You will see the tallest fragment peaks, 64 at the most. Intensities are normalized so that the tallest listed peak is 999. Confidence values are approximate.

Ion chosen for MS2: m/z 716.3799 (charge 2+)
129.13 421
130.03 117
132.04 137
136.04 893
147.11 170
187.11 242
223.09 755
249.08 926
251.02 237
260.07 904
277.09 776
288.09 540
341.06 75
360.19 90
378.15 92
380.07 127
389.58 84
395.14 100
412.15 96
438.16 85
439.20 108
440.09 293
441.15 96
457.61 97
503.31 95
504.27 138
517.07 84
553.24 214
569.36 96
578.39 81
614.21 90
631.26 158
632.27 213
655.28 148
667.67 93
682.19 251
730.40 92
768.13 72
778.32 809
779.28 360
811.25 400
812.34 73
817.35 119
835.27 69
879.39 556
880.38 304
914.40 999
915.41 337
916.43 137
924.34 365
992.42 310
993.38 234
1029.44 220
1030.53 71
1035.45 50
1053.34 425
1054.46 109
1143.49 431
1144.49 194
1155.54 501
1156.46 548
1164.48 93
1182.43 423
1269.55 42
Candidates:
#1 YLYLTPQDYKK (99%)
Modified residues: none | Theoretical neutral mass: 1430.7446 Da | Error: +0.5 ppm | Share of listed intensity explained: 37% | Bonds covered: 7 of 10 | Neutral mass: 1430.745 Da
Interpreted peaks:
* 249.08 = a2
* 778.32 = y6
* 277.09 = b2
* 879.39 = y7
* 1155.54 = y9
* 129.13 = y1-H2O
* 779.28 = y6+i
* 992.42 = y8
* 880.38 = y7+i
* 440.09 = b3
* 993.38 = y8+i
* 553.24 = y4 or b4
* 147.11 = y1
* 412.15 = a3
* 441.15 = b3+i
* 569.36 = y9-H2O²⁺
* 438.16 = y3
* 389.58 = y6²⁺
* 578.39 = y9²⁺
* 341.06 = y5²⁺

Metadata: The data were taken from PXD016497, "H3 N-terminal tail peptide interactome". Sample origin: Xenopus laevis. The study asks why the histone variant H3.3, and in particular its serine 31, is required for Xenopus gastrulation. Biotinylated H3.3 N-terminal tail peptides (wild type, S31A, phospho-mimic S31D) were used as baits in pull-downs from interphase or mitotic Xenopus egg extracts to identify proteins attracted or repelled by the S31 change. Digestion: trypsin. MS/MS on Orbitrap Fusion, fragmentation by HCD. MS2 resolution: low (0.5 m/z tolerance).